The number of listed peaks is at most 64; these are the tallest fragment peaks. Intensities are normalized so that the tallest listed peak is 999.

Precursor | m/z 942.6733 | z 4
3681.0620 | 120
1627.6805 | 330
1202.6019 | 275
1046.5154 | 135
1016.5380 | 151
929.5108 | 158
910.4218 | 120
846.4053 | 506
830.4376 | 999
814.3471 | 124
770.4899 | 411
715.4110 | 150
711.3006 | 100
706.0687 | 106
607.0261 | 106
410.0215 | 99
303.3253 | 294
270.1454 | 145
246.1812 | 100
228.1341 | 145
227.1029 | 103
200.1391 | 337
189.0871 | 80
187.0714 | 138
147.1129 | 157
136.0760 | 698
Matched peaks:
- 830.4376: y8
- 136.0760: Y immonium
- 200.1391: a2
- 1627.6805: b14
- 1202.6019: y12
- 929.5108: y9
- 147.1129: y1
- 1016.5380: y10
- 715.4110: y7
- 228.1341: b2
- 187.0714: internal EG
- 814.3471: b14++
- 227.1029: internal EP
- 246.1812: y2
- 711.3006: internal PEYTGY
Rank 1: NLDNPTHPYDETTEPEYTGYVEGESVDGQGNIVK
Conf.: 0.90
Mods: none | Calculated monoisotopic mass: 3766.6758 Da | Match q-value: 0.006 | Residues the ladder does not order: N1-L2, D3-E14, P15-E22, G23-E24, G28-I32

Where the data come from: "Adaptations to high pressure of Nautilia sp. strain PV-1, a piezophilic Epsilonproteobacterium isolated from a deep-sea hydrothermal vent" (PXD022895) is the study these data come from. organism=Nautilia sp. PV-1. Enzymatic digestion was performed using trypsin. Data acquired on Q Exactive HF.